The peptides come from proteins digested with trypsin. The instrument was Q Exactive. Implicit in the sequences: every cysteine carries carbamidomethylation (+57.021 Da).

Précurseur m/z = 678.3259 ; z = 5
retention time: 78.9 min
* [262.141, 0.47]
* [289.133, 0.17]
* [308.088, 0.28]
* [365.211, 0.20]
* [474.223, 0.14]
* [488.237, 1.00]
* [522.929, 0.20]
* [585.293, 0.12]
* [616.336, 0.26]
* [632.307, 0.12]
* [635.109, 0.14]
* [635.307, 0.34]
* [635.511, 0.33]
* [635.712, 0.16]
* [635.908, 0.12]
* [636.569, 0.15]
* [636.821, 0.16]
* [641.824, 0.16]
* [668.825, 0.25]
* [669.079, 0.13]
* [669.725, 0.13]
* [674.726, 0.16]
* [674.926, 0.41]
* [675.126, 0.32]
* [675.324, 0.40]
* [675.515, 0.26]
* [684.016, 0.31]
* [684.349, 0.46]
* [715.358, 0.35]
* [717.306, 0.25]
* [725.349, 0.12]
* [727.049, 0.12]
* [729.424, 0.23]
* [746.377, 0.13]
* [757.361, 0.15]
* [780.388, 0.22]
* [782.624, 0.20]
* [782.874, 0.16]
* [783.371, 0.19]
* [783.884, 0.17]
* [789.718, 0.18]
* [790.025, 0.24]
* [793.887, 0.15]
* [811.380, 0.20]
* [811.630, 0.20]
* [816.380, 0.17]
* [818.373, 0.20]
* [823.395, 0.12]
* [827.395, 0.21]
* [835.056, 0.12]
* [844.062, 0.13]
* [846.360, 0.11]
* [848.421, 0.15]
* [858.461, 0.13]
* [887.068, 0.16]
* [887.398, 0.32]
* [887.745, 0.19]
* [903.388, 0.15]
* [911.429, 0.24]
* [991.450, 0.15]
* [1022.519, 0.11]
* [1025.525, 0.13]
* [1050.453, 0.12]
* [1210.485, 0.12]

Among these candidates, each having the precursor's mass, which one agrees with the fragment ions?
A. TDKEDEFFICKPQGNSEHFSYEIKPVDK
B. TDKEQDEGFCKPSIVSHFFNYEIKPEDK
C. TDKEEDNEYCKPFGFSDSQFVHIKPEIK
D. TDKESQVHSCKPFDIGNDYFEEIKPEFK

B: TDKEQDEGFCKPSIVSHFFNYEIKPEDK. Count the b and y ions that match: 3 for A, 22 for B, 2 for C and 1 for D.

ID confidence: confident, 99%
Assigned peaks:
262.141 → y2
488.237 → y4
616.336 → y5
729.424 → y6
365.211 → y6 2+
858.461 → y7
641.824 → y10 2+
715.358 → y11 2+
783.884 → y12 2+
522.929 → y12 3+
827.395 → y13 2+
1025.525 → y17 2+
684.016 → y17 3+
635.109 → y26 5+
474.223 → b4
717.306 → b6
846.360 → b7
903.388 → b8
1050.453 → b9
1210.485 → b10
818.373 → b14 2+
911.429 → b16 2+
844.062 → b21 3+
887.068 → b22 3+
674.726 → parent-H2O 5+
674.926 → parent-NH3 5+
289.133 → int(CK)
635.307 → y26 5+ iso1
635.511 → y26 5+ iso2
635.712 → y26 5+ iso3
675.126 → parent-NH3 5+ iso1
675.324 → parent-NH3 5+ iso2
684.349 → y17 3+ iso1
887.398 → b22 3+ iso1